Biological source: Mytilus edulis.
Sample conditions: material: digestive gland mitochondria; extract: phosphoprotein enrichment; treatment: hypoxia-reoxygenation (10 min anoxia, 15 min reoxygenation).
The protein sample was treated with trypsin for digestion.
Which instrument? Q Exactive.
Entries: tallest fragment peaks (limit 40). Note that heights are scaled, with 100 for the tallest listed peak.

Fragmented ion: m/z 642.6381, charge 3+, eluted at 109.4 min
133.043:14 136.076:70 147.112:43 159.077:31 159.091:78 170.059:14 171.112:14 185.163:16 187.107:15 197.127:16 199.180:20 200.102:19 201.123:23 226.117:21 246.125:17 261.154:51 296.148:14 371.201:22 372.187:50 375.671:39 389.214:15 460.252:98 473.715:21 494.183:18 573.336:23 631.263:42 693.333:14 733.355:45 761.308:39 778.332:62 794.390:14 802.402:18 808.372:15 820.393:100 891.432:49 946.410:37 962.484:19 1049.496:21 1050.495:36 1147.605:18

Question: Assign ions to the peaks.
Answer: 820.393: y7; 460.252: y4; 159.091: imm. W; 778.332: b6; 261.154: y2; 372.187: y3-NH3; 891.432: y8; 733.355: y6; 147.112: y1; 631.263: b5; 761.308: b6-NH3; 946.410: b8-H2O; 159.077: int SA; 573.336: y5; 371.201: y3-H2O; 1049.496: y10; 200.102: int AQ; 494.183: int C[+57.0215]WF; 389.214: y3; 187.107: int VS; 171.112: b2; 133.043: imm. C(cam)

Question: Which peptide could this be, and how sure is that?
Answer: IGNC[+57.0215]WFVSAASC[+57.0215]LAQNK
Reliability: 0.99
Next best: nothing close

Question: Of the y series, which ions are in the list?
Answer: y1, y2, y3, y4, y5, y6, y7, y8 and y10.

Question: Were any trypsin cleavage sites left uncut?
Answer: Zero missed sites.